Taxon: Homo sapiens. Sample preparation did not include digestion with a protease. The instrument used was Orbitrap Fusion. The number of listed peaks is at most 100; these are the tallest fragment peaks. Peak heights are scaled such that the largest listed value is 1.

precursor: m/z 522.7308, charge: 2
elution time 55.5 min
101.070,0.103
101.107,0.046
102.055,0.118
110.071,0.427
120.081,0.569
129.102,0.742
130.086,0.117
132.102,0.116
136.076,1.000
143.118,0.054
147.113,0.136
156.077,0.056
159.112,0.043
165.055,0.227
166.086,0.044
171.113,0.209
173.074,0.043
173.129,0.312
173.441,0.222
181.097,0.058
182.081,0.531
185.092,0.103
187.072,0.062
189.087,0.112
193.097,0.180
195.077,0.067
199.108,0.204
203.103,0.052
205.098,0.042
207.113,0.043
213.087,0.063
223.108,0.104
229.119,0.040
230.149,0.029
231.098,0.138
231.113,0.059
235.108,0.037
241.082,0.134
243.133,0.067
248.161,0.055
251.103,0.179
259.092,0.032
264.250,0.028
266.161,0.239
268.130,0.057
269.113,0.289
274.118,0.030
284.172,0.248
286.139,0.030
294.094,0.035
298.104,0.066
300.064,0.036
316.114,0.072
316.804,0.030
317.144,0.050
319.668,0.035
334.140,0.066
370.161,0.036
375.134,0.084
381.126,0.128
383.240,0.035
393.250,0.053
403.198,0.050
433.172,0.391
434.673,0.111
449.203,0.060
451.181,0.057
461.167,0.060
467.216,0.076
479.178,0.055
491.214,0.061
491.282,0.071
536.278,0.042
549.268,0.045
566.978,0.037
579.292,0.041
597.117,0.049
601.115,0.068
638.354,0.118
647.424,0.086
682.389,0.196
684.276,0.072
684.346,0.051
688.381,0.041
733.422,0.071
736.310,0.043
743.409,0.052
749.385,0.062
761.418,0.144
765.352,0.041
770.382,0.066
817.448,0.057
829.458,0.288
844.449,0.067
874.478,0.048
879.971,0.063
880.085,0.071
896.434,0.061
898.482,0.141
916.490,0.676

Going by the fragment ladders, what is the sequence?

A neutral mass of 1043.447 Da follows from the precursor at m/z 522.7308 with charge 2+.

Beginning at water plus a proton (19.018), read the y ions from the C-terminus:
y1 182.081: +163.063 = Y
y2 269.113: +87.032 = S
y3 370.161: +101.048 = T
y4 467.216: +97.055 = P
End of the y ladder to MH+: 577.24 = an unassigned stretch

For the b series, read from the N-terminus and start from a proton (1.007):
b2 259.092: +258.085 = perhaps E + E
b3 316.114: +57.022 = G
b4 479.178: +163.064 = Y

The complement of y 467.216 lies 99.07 from b 479.178: V

Putting the steps together: <258.085>GYVPTSY. This is not a full sequence.

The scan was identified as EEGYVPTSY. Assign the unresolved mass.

EE weighs 258.085, for the gap of 258.085.
Total: 1043.445 Da calculated, 1043.447 Da from the precursor.

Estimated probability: 99%
Fragment matches:
102.055: a(1)
136.076: imm Y
182.081: y(1)
231.098: a(2)
241.082: b(2)-H2O
251.103: y(2)-H2O
259.092: b(2)
268.130: internal-PTS-H2O
269.113: y(2)
286.139: internal-PTS
298.104: b(3)-H2O
316.114: b(3)
370.161: y(3)
449.203: y(4)-H2O
451.181: a(4)
461.167: b(4)-H2O
467.216: y(4)
479.178: b(4)